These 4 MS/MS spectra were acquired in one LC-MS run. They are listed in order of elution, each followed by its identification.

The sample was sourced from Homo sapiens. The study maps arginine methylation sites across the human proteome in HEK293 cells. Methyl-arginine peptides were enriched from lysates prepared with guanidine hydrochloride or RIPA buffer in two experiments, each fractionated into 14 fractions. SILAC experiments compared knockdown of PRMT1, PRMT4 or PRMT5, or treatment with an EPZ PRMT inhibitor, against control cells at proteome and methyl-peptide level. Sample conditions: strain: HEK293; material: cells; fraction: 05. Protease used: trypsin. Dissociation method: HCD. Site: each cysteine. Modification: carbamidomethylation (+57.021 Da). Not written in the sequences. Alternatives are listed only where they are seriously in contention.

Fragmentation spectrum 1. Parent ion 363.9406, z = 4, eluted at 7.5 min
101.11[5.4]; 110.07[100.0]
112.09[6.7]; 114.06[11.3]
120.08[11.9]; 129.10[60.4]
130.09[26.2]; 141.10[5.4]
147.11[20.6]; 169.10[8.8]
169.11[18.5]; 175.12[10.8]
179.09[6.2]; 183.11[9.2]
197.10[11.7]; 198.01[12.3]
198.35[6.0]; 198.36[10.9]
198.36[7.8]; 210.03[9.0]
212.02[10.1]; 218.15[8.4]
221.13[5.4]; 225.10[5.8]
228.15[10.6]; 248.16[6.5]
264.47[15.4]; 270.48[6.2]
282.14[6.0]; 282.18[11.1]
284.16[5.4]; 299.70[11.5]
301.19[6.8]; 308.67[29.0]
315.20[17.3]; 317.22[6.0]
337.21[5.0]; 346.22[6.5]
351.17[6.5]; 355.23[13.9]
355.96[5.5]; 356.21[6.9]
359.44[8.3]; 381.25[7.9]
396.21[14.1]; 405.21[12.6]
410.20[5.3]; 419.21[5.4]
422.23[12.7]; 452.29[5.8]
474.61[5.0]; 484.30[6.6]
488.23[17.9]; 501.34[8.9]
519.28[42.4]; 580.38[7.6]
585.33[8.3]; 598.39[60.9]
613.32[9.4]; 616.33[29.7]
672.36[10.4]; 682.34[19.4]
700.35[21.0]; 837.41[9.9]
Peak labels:
ion	m/z
y1 +K	147.11
y2 +T	248.16
y4 +SS	422.23
y5 +P	519.28
y6 +P	616.33
y6^2	308.67
b2 +RA	228.15
b3^2 +H	183.11
b5 +TF	613.32
b6 +S	700.35
b7 +H	837.41
b7^2	419.21
y1-H2O	129.10
y1-NH3	130.09
b6-H2O	682.34
b7-H2O^2	410.20
a3	337.21
a5	585.33
a6	672.36
p-H2O^4	359.44
internal SH-CO	197.10
internal SH	225.10
internal PPS	282.14
imm K	101.11
imm H	110.07
imm R-NH3	112.09
imm F	120.08
Best candidate: RAHTFSHPPSSTK
Certainty: 99%
Molecular formula: C63H97N21O19
Bond coverage: 9 of 12
Protein match: TBC1 domain family member 4 (TBC1D4, O60343)
Taxon: Homo sapiens

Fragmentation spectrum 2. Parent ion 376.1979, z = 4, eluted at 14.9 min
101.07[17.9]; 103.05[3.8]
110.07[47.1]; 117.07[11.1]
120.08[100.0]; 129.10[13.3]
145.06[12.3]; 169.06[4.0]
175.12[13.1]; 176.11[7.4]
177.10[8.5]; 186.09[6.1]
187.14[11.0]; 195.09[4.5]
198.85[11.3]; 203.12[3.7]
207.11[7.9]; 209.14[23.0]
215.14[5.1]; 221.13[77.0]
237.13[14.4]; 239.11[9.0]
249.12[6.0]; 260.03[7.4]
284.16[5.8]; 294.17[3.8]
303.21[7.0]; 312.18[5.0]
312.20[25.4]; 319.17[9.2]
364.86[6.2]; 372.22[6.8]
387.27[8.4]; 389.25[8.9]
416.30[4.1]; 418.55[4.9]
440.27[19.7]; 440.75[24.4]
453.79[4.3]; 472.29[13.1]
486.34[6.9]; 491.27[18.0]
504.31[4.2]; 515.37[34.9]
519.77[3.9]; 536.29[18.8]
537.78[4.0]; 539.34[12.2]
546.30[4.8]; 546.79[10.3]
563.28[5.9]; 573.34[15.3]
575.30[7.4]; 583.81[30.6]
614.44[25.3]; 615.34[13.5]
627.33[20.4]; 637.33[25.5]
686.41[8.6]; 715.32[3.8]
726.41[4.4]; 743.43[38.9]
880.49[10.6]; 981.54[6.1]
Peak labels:
ion	m/z
y2 +RK	303.21
y3 +H	440.27
y4 +V	539.34
y5 +F	686.41
y6 +G	743.43
y6^2	372.22
y7 +H	880.49
y7^2	440.75
y7^3	294.17
y8 +T	981.54
y8^2	491.27
y10^2 +GQ	583.81
y11^2 +S	627.33
y11^3	418.55
b2 +TF	249.12
y1-H2O	129.10
y6-NH3	726.41
y9-H2O^2	546.30
y9-NH3^2	546.79
y10-NH3^2	575.30
a2	221.13
internal SG-CO	117.07
internal SG	145.06
internal GQ	186.09
internal HG	195.09
internal VH-CO	209.14
internal VH	237.13
internal TH	239.11
imm Q	101.07
imm H	110.07
imm F	120.08
Best candidate: TFSGQTHGFVHRK
Certainty: 99%
Molecular formula: C67H100N22O18
Bond coverage: 9 of 12
Protein match: Carboxymethylenebutenolidase homolog (CMBL, Q96DG6)
Taxon: Homo sapiens

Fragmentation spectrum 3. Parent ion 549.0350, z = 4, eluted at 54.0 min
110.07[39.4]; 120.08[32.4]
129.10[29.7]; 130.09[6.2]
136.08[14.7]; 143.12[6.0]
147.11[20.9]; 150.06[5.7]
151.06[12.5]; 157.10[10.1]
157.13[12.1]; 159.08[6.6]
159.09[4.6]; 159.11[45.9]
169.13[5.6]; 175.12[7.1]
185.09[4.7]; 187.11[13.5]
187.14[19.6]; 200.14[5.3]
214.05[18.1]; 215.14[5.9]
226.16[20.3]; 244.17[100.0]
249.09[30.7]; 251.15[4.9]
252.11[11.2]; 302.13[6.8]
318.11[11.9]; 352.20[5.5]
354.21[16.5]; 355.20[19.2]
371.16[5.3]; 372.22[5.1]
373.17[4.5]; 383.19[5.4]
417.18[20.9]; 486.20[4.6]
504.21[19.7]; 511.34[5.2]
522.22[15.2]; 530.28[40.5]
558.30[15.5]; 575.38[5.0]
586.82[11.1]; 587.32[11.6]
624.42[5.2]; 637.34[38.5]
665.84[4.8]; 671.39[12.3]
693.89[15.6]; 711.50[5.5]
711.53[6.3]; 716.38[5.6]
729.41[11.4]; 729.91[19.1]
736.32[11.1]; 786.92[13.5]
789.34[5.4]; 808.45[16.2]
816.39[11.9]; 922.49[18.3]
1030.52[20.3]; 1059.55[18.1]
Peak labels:
ion	m/z
y1 +K	147.11
y2 +P	244.17
y3 +Q	372.22
y4 +W	558.30
y5 +L	671.39
y6 +H	808.45
y7 +N	922.49
y8 +H	1059.55
y8^2	530.28
y9^2 +I	586.82
y10^2 +T	637.34
y11^2 +L	693.89
y12^2 +A	729.41
y13^2 +D	786.92
b2 +TM(ox)	249.09
b5 +SVS	522.22
b7 +VD	736.32
y1-H2O	129.10
y1-NH3	130.09
y2-H2O	226.16
y3-H2O	354.21
y3-NH3	355.20
b2-CH4SO	185.09
b3-H2O	318.11
b4-H2O	417.18
b5-H2O	504.21
b8-H2O	789.34
internal SV-CO	159.11
internal SV	187.11
internal LT-CO	187.14
internal LT	215.14
internal IH	251.15
internal HN	252.11
internal SVD	302.13
internal TIH	352.20
internal SVDA	373.17
imm H	110.07
imm W	159.09
y9^2 13C	587.32
y12^2 13C	729.91
Best candidate: TM(ox)SVSVDALTIHNHLWQPK
Certainty: 99%
Molecular formula: C97H153N27O29S
Bond coverage: 15 of 18
Protein match: Calmodulin-regulated spectrin-associated protein 1 (CAMSAP1, Q5T5Y3)
Taxon: Homo sapiens

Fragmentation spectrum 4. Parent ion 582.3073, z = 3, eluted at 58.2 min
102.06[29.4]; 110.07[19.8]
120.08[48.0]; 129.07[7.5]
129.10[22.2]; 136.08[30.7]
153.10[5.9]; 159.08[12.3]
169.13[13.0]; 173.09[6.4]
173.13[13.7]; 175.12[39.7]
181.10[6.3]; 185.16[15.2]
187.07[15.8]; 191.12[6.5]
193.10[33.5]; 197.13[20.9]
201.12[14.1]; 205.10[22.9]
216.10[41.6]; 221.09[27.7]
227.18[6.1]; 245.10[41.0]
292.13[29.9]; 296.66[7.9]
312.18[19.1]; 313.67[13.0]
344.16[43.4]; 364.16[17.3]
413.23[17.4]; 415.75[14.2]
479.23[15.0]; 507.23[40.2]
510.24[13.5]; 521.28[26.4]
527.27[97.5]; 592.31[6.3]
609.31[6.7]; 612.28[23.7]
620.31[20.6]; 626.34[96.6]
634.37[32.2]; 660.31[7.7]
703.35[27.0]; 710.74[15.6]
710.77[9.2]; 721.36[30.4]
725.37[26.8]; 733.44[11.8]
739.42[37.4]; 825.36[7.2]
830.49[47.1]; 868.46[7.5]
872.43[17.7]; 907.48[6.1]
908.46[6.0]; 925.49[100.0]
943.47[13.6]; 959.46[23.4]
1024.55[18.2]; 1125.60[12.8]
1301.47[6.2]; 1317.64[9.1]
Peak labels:
ion	m/z
y1 +R	175.12
y2 +H	312.18
y3 +T	413.23
y4 +N	527.27
y5 +V	626.34
y5^2	313.67
y6 +L	739.42
y7 +E	868.46
y8 +G	925.49
y9 +V	1024.55
y10 +T	1125.60
b2 +PM(ox)	245.10
b3 +V	344.16
b4 +Y	507.23
b5 +I	620.31
b6 +T	721.36
y4-NH3	510.24
y5-NH3	609.31
y8-H2O	907.48
y8-NH3	908.46
b2-CH4SO	181.10
b6-H2O	703.35
a4	479.23
a5	592.31
internal GE-CO	159.08
internal TV-CO	173.13
internal GE	187.07
internal TV	201.12
internal NT	216.10
imm E	102.06
imm H	110.07
imm Y	136.08
Best candidate: PM(ox)VYITVGELVNTHR
Certainty: 99%
Molecular formula: C77H125N21O23S
Bond coverage: 13 of 14
Protein match: Ras GTPase-activating-like protein IQGAP3 (IQGAP3, Q86VI3)
Taxon: Homo sapiens